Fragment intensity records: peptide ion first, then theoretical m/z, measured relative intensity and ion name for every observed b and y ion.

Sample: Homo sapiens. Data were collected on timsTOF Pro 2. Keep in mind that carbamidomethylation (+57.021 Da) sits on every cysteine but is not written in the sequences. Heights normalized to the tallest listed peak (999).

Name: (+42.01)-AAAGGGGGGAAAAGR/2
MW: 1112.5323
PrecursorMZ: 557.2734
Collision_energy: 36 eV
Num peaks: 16
303.178 343 y3
313.151 277 b4
370.172 226 b5
374.215 186 y4
427.194 357 b6
445.252 208 y5
516.289 558 y6
573.310 284 y7
598.258 40 b9
630.332 539 y8
687.353 357 y9
744.375 277 y10
801.396 277 y11
858.418 999 y12
929.455 200 y13
1000.492 120 y14

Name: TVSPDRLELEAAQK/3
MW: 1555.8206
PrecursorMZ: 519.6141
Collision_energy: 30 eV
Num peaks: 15
346.208 493 y3
417.246 169 y4
529.304 171 y9^2
546.288 46 y5
586.817 116 y10^2
635.344 432 y11^2
659.372 114 y6
678.859 999 y12^2
728.394 383 y13^2
788.415 114 y7
898.463 164 b8
901.499 173 y8
1011.547 118 b9
1140.589 151 b10
1211.627 138 b11

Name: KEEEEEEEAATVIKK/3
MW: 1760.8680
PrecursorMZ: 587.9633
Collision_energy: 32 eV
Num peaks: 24
275.208 385 y2
365.745 561 y7^2
387.187 270 b3
387.661 553 b6^2
388.292 212 y3
452.183 477 b7^2
487.360 513 y4
516.230 433 b4
587.741 818 b10^2
588.408 610 y5
645.273 181 b5
659.445 849 y6
730.482 402 y7
774.315 310 b6
808.388 566 b14^2
817.394 310 y14^2
859.525 367 y8
903.358 999 b7
988.567 358 y9
1032.400 252 b8
1103.438 358 b9
1174.475 88 b10
1275.522 217 b11
1374.591 393 b12

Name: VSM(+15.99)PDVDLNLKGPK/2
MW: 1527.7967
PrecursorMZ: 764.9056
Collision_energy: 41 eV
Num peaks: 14
244.166 340 y2
301.187 307 y3
334.143 318 b3
429.282 329 y4
645.291 409 b6
656.409 255 y6
760.318 284 b7
769.493 233 y7
873.402 380 b8
884.520 420 y8
983.588 176 y9
1098.615 182 y10
1100.529 284 b10
1195.668 999 y11

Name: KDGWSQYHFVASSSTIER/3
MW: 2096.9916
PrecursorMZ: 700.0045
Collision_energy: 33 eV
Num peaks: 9
501.725 965 b8^2
575.259 556 b9^2
660.312 999 b11^2
692.357 488 y6
702.321 238 b6
779.389 670 y7
850.427 624 y8
949.495 579 y9
1096.563 511 y10